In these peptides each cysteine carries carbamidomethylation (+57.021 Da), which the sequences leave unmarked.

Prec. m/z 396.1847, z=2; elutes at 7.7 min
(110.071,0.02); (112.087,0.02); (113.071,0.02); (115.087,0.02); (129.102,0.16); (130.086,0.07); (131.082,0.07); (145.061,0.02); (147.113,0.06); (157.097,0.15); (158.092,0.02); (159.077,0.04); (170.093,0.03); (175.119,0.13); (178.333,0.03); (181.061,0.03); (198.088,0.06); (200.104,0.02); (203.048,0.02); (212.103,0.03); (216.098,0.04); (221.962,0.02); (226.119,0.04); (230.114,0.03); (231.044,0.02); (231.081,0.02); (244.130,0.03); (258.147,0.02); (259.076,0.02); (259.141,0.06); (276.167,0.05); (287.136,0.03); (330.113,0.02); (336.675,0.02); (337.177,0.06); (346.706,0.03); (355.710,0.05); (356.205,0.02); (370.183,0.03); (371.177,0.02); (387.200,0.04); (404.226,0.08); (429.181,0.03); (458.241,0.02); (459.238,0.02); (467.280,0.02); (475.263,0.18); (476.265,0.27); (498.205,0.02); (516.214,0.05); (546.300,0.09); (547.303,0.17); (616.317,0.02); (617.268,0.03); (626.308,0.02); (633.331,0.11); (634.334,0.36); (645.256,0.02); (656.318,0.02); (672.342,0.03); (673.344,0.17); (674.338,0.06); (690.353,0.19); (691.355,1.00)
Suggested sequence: M[Oxidation]E[Dehydrated]VASEK, 35% / something else, 65%
Matched peaks:
147.113 → y1
259.076 → b2
429.181 → b4
516.214 → b5
645.256 → b6
129.102 → y1-H2O
130.086 → y1-NH3
258.147 → y2-H2O
498.205 → b5-H2O
231.081 → a2

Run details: Taxon: Homo sapiens. Sample details: strain: HEK293T; material: cells; genotype: control vector; treatment: control (empty vector); extract: anti-Flag immunoprecipitation. Proteolysis was carried out with trypsin. Setup: Orbitrap Fusion Lumos, HCD.